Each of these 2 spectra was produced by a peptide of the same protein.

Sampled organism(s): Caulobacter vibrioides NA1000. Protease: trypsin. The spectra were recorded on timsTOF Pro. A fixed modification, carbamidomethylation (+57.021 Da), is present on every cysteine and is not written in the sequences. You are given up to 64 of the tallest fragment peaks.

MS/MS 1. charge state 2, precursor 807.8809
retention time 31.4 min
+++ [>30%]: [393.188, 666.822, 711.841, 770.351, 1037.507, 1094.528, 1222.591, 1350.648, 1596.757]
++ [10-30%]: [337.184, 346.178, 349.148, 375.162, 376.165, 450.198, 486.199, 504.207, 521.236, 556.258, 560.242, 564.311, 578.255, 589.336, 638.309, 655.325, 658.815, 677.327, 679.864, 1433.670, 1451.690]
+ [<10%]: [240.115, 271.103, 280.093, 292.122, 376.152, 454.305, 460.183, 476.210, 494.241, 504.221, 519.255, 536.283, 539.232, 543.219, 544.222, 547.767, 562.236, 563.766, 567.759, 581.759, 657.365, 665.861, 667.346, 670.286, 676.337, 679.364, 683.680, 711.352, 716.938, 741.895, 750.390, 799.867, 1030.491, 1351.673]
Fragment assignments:
- y3+ +SMR, 393.188
- y4+ +Y, 556.258
- y5+ +V, 655.325
- y6+ +D, 770.351
- y9+ +PGI, 1037.507
- y9++, 519.255
- y10+ +G, 1094.528
- y10++, 547.767
- y13+ +QGA, 1350.648
- y14+ +T, 1451.690
- b4+, 450.198
- b5+ +A, 521.236
- b6+ +G, 578.255
- y3-NH3+, 376.165
- y4-NH3+, 539.232
- y13-H2O++, 666.822
- y14-H2O+, 1433.670
- b3-H2O+, 375.162
- b3-NH3+, 376.152
- b5-NH3+, 504.207
- b6-H2O+, 560.242
Assignment: YTQGAGPGIDVYSMR [very high]

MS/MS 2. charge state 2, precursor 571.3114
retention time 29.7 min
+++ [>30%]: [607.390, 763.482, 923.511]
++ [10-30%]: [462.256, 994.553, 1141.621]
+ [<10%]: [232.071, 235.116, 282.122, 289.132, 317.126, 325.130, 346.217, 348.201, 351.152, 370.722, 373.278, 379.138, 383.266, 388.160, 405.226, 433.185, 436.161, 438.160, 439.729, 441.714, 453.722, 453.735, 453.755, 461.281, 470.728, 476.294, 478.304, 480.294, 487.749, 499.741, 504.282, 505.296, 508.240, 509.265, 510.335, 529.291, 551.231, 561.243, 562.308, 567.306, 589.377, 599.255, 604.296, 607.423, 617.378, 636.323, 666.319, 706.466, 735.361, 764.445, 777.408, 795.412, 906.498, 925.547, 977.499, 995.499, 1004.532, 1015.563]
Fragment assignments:
- y3+ +LLK, 373.278
- y4+ +H, 510.335
- y5+ +P, 607.390
- y6+ +V, 706.466
- y7+ +G, 763.482
- y8+ +C, 923.511
- y8++, 462.256
- y9+ +A, 994.553
- b3+ +FAC, 379.138
- b4+ +G, 436.161
- b8++, 441.714
- b9+ +L, 995.499
- y8-NH3+, 906.498
- y8-NH3++, 453.755
- b9-H2O+, 977.499
- a3+, 351.152
- prec-H2O++, 562.308
- int. AC, 232.071
- int. PH, 235.116
- int. CGV, 317.126
- int. PHL, 348.201
- int. ACGV, 388.160
- int. PHLL, 461.281
Assignment: FACGVPHLLK [very high]

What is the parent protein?
methylmalonate-semialdehyde dehydrogenase (CoA acylating) (iolA, A0A0H3C960).

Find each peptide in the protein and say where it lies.
FACGVPHLLK (112-121), YTQGAGPGIDVYSMR (124-138).

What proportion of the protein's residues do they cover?
25 of its 500 residues (5%).